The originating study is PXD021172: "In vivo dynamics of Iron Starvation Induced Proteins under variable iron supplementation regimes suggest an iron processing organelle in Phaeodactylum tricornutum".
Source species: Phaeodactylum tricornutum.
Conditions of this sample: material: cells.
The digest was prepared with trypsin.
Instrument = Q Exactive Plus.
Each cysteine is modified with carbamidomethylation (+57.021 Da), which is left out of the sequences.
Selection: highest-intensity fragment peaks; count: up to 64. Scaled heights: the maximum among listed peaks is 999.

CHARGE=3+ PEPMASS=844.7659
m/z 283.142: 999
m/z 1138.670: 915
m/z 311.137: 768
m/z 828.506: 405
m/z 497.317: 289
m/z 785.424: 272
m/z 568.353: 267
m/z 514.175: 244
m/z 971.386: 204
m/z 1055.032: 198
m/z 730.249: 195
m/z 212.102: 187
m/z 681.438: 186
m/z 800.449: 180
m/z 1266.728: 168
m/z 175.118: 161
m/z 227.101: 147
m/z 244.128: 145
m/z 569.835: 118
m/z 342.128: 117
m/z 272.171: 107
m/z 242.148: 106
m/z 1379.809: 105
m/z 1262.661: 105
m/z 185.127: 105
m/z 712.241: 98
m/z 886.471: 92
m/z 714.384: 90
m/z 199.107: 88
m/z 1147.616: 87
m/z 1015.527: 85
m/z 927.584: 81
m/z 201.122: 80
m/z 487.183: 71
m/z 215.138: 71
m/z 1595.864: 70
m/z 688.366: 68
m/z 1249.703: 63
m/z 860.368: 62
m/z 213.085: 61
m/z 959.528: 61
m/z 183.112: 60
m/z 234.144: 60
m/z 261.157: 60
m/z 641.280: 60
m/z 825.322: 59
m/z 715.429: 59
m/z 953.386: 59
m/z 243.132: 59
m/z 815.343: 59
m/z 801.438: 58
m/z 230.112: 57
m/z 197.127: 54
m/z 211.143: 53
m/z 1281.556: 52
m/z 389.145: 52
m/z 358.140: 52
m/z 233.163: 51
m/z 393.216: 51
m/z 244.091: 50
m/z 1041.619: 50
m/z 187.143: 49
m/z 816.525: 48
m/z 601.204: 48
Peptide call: YFIPEDGDSELQPNVFLAPKPR
Probability: 0.99
PTMs: none | Monoisotopic mass: 2531.2696 Da | Bonds covered: 14 of 21 | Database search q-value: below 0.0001 | Precursor neutral mass: 2531.276 Da | Stretches of unproven order: Y1-F2, P4-D8, S9-E10, P19-K20
Annotation: [(175.118, "y1"), (185.127, "int(LA)"), (199.107, "int(PE-CO)"), (211.143, "int(IP)"), (212.102, "int(PN)"), (215.138, "int(EL-CO)"), (227.101, "int(PE)"), (233.163, "int(FI-CO)"), (242.148, "int(LQ)"), (243.132, "int(EL)"), (261.157, "int(FI)"), (272.171, "y2"), (283.142, "a2"), (311.137, "b2"), (342.128, "int(PED)"), (497.317, "y4"), (514.175, "int(PEDGD)"), (568.353, "y5"), (569.835, "y10^2"), (601.204, "int(PEDGDS)"), (681.438, "y6"), (828.506, "y7"), (927.584, "y8"), (1041.619, "y9"), (1055.032, "y19^2"), (1138.670, "y10"), (1249.703, "y11-NH3"), (1266.728, "y11"), (1379.809, "y12"), (1595.864, "y14")]